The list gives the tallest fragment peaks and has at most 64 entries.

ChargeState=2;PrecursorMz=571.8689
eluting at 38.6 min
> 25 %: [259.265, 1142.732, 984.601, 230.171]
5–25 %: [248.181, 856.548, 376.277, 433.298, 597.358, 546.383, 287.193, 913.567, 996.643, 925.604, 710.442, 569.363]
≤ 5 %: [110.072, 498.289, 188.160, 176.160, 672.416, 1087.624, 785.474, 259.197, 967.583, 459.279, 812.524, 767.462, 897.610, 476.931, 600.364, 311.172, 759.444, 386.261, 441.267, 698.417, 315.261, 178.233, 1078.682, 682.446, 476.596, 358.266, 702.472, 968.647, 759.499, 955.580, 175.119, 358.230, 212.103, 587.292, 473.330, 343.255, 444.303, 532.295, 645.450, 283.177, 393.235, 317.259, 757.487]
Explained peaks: {"tag ion": 230.171, "a1+": 259.197, "b1+": 287.193, "y1-H2O+": 358.266, "y1+": 376.277, "y2+": 433.298, "b3+": 441.267, "b4+": 498.289, "y3+": 546.383, "a5+": 569.363, "b5+": 597.358, "y4+": 645.450, "a6+": 682.446, "y5+": 702.472, "b6+": 710.442, "y6+": 759.499, "b7+": 767.462, "y7+": 856.548, "parent+": 1142.732}
Candidates:
- [TMT6plex]-GPGGVIGK[TMT6plex]: 0.99
Modifications: a TMT 6/10/11-plex tag on the N-terminus and a TMT 6/10/11-plex tag on K8
Monoisotopic mass: 1141.7225 Da
Precursor error: +0.7 ppm
Share of listed intensity explained: 43%
Observed mass: 1141.723 Da
Residues the ladder does not order: none

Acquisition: Sample from Bacillus subtilis PY79. Conditions of this sample: strain: PY79; material: mature spores; extract: high pH reversed-phase peptide fraction; fraction: 6. The peptides result from digestion with trypsin. The instrument in this experiment was Orbitrap Fusion.